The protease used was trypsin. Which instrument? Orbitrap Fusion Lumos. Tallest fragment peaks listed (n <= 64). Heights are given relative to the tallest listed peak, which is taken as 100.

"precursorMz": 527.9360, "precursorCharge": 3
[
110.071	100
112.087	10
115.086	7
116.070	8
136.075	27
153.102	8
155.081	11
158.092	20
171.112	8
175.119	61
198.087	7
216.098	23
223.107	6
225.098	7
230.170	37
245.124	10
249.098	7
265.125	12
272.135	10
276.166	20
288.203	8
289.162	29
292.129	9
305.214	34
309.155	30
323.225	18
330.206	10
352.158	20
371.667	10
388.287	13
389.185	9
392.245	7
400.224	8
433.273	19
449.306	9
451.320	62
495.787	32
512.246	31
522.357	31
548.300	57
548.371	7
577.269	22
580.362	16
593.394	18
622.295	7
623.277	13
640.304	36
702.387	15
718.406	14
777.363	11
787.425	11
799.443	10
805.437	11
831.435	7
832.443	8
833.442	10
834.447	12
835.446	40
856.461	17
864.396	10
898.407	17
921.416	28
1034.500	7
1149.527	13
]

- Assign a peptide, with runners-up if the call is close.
  1. [TMTpro]-QDIGSHQSYSR - 0.99

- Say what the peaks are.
  m/z 110.07: immonium H
m/z 112.09: immonium R-NH3
m/z 136.08: immonium Y
m/z 158.09: y1-NH3
m/z 171.11: int. IG
m/z 175.12: y1
m/z 198.09: int. QS-H2O
m/z 216.10: int. QS
m/z 225.10: int. SH
m/z 245.12: y2-NH3
m/z 305.21: intact tag
m/z 389.19: y6++
m/z 433.27: b1
m/z 512.25: y4
m/z 548.30: b2
m/z 622.30: y5-H2O
m/z 623.28: y5-NH3
m/z 640.30: y5
m/z 718.41: b4
m/z 777.36: y6
m/z 787.43: b5-H2O
m/z 805.44: b5
m/z 864.40: y7
m/z 921.42: y8
m/z 1034.50: y9
m/z 1149.53: y10

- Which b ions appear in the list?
  b1, b2, b4 and b5.

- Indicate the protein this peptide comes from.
  Hematopoietic progenitor cell antigen CD34 (Cd34, Q64314), residues 275 to 285.

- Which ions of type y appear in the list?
  y1, y4, y5, y6, y7, y8, y9 and y10.

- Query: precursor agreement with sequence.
  The theoretical value, m/z 527.9362, yields a relative error of -0.4 ppm.